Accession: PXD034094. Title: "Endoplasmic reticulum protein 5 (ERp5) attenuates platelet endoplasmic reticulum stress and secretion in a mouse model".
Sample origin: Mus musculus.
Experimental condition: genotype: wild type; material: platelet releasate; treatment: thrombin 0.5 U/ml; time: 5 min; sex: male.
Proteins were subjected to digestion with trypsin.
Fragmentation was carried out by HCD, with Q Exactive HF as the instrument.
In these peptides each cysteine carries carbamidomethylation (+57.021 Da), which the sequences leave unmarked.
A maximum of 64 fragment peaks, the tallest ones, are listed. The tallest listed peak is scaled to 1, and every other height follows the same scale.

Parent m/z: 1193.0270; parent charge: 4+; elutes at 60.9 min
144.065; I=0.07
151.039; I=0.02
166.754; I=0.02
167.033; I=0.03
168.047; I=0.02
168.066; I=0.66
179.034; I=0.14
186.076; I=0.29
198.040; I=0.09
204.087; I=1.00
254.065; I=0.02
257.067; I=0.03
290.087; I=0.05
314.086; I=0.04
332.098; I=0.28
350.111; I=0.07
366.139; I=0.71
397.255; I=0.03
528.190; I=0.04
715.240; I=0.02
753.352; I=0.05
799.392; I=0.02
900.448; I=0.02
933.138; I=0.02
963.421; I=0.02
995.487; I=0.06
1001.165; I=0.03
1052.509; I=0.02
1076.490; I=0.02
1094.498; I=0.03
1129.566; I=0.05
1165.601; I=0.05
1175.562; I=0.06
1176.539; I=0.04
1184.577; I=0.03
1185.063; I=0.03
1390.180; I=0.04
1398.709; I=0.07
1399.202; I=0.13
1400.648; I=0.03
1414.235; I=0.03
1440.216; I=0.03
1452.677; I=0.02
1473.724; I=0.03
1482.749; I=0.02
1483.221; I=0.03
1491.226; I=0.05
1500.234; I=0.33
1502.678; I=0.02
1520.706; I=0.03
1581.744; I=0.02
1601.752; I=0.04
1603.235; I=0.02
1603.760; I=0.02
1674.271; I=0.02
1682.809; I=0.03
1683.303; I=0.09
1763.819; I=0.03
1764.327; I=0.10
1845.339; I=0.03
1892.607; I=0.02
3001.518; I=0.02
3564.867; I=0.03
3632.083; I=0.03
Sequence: GDTHTQILEGLQFNLTQTSEADIHK plus an N-glycan near 1972 Da; its composition is open, taking the precursor as the M+1 isotope peak
Confidence: 90%
Peaks accounted for: y3 at 397.26, y7 at 799.39, y8 at 900.45, y10 at 1129.57, b7 at 753.35, b9 at 995.49, b10 at 1052.51, b11 at 1165.60, HexNAc fragment at 144.07, HexNAc-2H2O at 168.07, HexNAc-H2O at 186.08, HexNAc at 204.09, HexHexNAc at 366.14, Hex2HexNAc at 528.19, Y0 2+ at 1398.71, Y1 2+ at 1500.23, Y2 2+ at 1601.75, Y3 2+ at 1682.81, Y4 2+ at 1763.82, Y0 2+ 13C at 1399.20, Y3 2+ 13C at 1683.30, Y4 2+ 13C at 1764.33